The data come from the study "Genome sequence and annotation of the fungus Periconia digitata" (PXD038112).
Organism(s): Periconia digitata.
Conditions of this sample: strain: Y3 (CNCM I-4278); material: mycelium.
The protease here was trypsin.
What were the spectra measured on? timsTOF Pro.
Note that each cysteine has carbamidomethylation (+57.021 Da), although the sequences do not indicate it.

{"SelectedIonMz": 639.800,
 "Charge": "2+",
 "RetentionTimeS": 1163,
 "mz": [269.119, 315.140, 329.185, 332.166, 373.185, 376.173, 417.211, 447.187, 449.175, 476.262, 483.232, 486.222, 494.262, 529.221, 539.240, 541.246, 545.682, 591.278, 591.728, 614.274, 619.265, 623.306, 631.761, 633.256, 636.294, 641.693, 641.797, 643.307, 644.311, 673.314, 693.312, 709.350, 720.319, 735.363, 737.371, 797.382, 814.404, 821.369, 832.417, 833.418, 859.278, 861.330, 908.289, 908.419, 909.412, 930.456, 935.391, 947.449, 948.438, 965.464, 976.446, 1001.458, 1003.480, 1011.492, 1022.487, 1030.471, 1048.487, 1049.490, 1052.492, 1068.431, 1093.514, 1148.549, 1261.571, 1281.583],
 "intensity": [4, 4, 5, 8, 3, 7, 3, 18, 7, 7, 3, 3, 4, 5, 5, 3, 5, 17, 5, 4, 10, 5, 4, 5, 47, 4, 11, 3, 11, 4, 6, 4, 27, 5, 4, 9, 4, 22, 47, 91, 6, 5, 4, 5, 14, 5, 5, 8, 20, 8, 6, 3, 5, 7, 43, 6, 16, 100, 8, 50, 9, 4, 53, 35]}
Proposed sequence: MVTDPVPYNDK
Assignment confidence: 0.99
Molecular formula: C56H87N13O19S; Matched intensity: 19%; Bonds covered: 6 of 10; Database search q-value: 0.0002; Source protein: Isocitrate dehydrogenase [NAD] subunit 2, mitochondrial (PDIGIT_LOCUS154, A0A9W4XFY5); Location: 259-269; Taxon: Periconia digitata; Order taken from the database: M1-V2, Y8-K11
Peaks accounted for: 539.240 [y4]; 636.294 [y5]; 735.363 [y6]; 832.417 [y7]; 947.449 [y8]; 1048.487 [y9]; 447.187 [b4]; 643.307 [b6]; 619.265 [y5-NH3]; 814.404 [y7-H2O]; 1030.471 [y9-H2O]